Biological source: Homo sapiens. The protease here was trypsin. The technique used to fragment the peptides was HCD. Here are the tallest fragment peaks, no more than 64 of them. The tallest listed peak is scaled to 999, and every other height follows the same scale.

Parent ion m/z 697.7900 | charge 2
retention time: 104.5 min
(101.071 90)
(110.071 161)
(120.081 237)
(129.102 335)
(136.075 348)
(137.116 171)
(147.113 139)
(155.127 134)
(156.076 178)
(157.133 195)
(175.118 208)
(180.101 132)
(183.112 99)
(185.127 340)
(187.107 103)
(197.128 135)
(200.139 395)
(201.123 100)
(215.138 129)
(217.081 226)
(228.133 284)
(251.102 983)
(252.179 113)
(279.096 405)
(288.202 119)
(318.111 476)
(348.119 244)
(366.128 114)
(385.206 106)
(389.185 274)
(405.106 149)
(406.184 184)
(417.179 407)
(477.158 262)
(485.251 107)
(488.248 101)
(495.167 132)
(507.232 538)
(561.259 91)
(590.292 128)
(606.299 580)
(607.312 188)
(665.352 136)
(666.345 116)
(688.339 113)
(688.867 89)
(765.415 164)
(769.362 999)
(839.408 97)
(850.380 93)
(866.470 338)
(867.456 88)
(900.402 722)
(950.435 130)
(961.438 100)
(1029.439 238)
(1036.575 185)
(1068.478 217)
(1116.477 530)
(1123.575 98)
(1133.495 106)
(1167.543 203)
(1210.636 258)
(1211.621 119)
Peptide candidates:
  N[Deamidated]YSEMYVTC[Carbamidomethyl]AR - 99%
Calculated monoisotopic mass: 1393.5642 Da | Precursor mass error: +0.9 ppm | Explained intensity: 46% | Bond coverage: 8 of 10 | Source protein: Regucalcin (RGN, Q15493) | Position in protein: 254-264 | Taxon: Homo sapiens | Stretches of unproven order: N1-Y2, C9-A10
Labelled peaks: Imm-Y (136.08) | y1 (175.12) | internal-VT-H2O (183.11) | internal-VT (201.12) | internal-SE (217.08) | a2 (251.10) | b2 (279.10) | b3-H2O (348.12) | b3 (366.13) | y3 (406.18) | b4-H2O (477.16) | b4 (495.17) | y4 (507.23) | y5 (606.30) | y6 (769.36) | y7 (900.40) | y8 (1029.44) | y9 (1116.48)